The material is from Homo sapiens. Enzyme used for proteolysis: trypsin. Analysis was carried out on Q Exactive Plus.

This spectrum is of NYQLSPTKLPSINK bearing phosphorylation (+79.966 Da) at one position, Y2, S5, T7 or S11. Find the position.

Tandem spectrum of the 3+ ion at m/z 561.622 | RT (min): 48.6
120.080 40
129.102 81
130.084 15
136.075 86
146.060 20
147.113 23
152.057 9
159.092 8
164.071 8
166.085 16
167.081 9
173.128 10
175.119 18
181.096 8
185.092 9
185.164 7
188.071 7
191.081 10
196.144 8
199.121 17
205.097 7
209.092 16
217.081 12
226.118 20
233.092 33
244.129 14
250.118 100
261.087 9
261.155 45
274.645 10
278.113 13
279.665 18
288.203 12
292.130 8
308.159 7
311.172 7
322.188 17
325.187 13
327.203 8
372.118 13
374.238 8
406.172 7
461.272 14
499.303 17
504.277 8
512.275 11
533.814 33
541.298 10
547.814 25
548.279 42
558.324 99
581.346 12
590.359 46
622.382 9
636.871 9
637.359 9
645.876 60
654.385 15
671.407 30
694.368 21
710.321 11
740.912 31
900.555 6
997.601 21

The fragment evidence, y9²⁺ at 499.303, y8 at 900.555 and y9 at 997.601, agrees with S5 but not with T7. The fragment evidence, b2 at 278.113 and b3 at 406.172, agrees with S5 but not with Y2. The signal assigned to y5 at 558.324, y6 at 671.407 and y9 at 997.601 is compatible with S5 and not with S11. Site assignment: S5 (NYQLS[Phospho]PTKLPSINK).

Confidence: 99%
Peak labels: 129.102 y1-H2O; 130.084 y1-NH3; 136.075 immonium Y; 147.113 y1; 167.081 internal PS-H2O; 185.092 internal PS; 244.129 y2-NH3; 250.118 a2; 261.087 b2-NH3; 261.155 y2; 278.113 b2; 279.665 y5²⁺; 292.130 internal YQ; 327.203 y6-H2O²⁺; 374.238 y3; 406.172 b3; 461.272 y4; 499.303 y9²⁺; 533.814 y10-H3PO4²⁺; 541.298 y5-NH3; 558.324 y5; 590.359 y11-H3PO4²⁺; 654.385 y6-NH3; 671.407 y6; 694.368 y12-H2O²⁺; 900.555 y8; 997.601 y9